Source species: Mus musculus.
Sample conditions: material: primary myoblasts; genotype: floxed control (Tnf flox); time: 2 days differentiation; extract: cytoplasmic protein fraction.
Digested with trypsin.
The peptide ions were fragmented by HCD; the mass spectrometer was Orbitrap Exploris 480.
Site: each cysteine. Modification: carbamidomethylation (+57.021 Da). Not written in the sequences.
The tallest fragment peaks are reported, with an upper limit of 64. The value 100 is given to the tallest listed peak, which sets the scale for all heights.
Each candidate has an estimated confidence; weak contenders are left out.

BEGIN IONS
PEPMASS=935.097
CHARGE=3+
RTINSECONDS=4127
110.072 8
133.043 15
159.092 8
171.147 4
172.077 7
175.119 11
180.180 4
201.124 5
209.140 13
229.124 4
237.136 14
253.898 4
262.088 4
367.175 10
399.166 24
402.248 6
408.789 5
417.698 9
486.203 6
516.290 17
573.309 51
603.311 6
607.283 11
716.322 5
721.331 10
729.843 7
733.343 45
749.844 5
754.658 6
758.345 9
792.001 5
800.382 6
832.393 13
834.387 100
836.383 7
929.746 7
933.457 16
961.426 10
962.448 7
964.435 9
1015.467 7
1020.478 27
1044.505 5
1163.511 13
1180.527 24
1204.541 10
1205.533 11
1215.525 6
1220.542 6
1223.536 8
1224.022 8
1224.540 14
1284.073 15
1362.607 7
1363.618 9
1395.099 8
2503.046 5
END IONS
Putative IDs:
1. HVTENRDDVFLDGTGWEGGDEWIR (90%)
Mods: none | Chemical formula: C122H175N35O42 | Theoretical neutral mass: 2802.2634 Da | Matched intensity: 41% | Cleavages seen: 8 of 23 | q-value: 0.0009 | Protein: Late secretory pathway protein AVL9 homolog (Avl9, Q80U56) | Residues: 484-507
Annotation:
Imm-H	110.072
Imm-W	159.092
y1	175.119
a2	209.140
b2	237.136
b7-H2O++	417.698
b10++	607.283
b12++	721.331
b13++	749.844
y6-NH3	758.345
b14++	800.382
y7	832.393
b7-H2O	834.387
y8	961.426
y10	1204.541
y21-H2O++	1224.540
y22++	1284.073
y12	1362.607
y12 iso1	1363.618